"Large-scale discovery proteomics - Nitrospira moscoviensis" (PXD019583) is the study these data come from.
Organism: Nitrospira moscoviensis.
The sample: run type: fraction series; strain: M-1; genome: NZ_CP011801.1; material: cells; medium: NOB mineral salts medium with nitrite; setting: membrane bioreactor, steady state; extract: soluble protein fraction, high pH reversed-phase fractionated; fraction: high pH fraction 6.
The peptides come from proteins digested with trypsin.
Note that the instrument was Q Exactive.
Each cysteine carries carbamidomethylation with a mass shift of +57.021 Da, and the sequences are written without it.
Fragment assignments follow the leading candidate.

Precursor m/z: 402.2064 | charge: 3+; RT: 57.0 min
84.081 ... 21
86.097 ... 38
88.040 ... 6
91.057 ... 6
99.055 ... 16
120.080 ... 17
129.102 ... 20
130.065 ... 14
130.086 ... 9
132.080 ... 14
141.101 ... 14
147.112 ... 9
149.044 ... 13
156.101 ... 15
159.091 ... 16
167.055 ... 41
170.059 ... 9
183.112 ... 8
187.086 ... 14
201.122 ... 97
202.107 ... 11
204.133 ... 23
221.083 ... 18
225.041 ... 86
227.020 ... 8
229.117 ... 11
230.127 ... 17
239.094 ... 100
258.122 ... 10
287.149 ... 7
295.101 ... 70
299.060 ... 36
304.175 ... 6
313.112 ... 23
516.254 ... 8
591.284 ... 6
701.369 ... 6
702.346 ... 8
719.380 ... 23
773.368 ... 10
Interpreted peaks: 147.112 y(1), 204.133 y(2), 719.380 y(6), 229.117 b(2), 129.102 y(1)-H2O, 130.086 y(1)-NH3, 701.369 y(6)-H2O, 702.346 y(6)-NH3, 88.040 a(1), 201.122 a(2), 516.254 internal-FRPD, 84.081 immonium K-NH3, 86.097 immonium L/I, 120.080 immonium F, 159.091 immonium W
Best hit: DIAWFRPDGK (0.90)
Molecular formula: C56H81N15O15 | Explained intensity: 35% | Backbone bonds with an ion: 4 of 9 | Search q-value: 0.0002 | Protein: Glycogen operon protein GlgX-like protein (glgX, A0A0K2GH55) | Residues: 603-612 | Taxon: Nitrospira moscoviensis | Neutral mass: 1203.597 Da | Residues the ladder does not order: D1-I2, A3-W4, F5-D8